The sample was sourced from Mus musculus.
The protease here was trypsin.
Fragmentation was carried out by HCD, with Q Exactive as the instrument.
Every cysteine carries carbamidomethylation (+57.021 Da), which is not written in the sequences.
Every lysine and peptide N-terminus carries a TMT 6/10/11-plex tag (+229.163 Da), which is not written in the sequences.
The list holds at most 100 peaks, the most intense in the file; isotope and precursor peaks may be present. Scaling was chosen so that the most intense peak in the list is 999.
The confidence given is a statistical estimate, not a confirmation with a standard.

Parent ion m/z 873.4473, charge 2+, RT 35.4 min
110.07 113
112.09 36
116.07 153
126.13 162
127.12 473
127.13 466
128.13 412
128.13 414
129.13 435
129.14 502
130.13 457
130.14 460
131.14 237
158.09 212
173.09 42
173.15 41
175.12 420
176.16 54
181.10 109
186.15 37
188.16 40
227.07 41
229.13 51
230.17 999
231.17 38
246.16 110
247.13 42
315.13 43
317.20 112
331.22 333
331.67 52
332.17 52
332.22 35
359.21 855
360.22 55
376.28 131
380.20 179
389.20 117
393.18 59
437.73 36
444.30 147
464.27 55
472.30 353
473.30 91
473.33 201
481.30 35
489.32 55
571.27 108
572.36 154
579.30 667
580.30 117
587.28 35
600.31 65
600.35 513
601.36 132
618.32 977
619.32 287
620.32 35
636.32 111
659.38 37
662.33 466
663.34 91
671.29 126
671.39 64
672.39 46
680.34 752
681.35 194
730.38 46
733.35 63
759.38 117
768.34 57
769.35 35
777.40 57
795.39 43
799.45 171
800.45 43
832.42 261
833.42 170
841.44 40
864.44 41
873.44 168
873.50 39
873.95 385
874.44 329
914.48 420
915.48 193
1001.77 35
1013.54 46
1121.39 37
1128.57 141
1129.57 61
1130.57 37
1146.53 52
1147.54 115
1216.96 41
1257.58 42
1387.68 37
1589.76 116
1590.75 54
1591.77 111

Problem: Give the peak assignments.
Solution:
mz,ion
175.12,y_1
246.16,y_2
618.32,y_6
733.35,y_7
832.42,y_8
1146.53,y_11
1387.68,y_13
359.21,b_1
472.30,b_2
600.35,b_3
671.39,b_4
799.45,b_5
914.48,b_6
1013.54,b_7
1128.57,b_8
158.09,y_1-NH3
229.13,y_2-NH3
600.31,y_6-H2O
1257.58,y_12-NH3
331.22,a_1
444.30,a_2
572.36,a_3
864.44,parent-H2O²⁺
873.44,parent²⁺
173.09,internal AT
315.13,internal AQD
112.09,R-NH3 immonium
230.17,whole tag
126.13,tag reporter
127.12,tag reporter
127.13,tag reporter
128.13,tag reporter
128.13,tag reporter
129.13,tag reporter
129.14,tag reporter
130.13,tag reporter
130.14,tag reporter
131.14,tag reporter
231.17,whole tag 13C
332.22,a_1 13C
360.22,b_1 13C
473.30,b_2 13C
601.36,b_3 13C
619.32,y_6 13C
620.32,y_6 13C2
672.39,b_4 13C
800.45,b_5 13C
833.42,y_8 13C
915.48,b_6 13C
1129.57,b_8 13C
1130.57,b_8 13C2

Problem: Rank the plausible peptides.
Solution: ELQAQDVDE[+14.0157]GATAR
Confidence: 90%

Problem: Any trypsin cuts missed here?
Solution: No missed sites.

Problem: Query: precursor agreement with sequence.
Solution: The expected m/z is 873.4470, making the error +0.3 ppm.

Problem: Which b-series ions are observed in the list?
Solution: b1, b2, b3, b4, b5, b6, b7 and b8.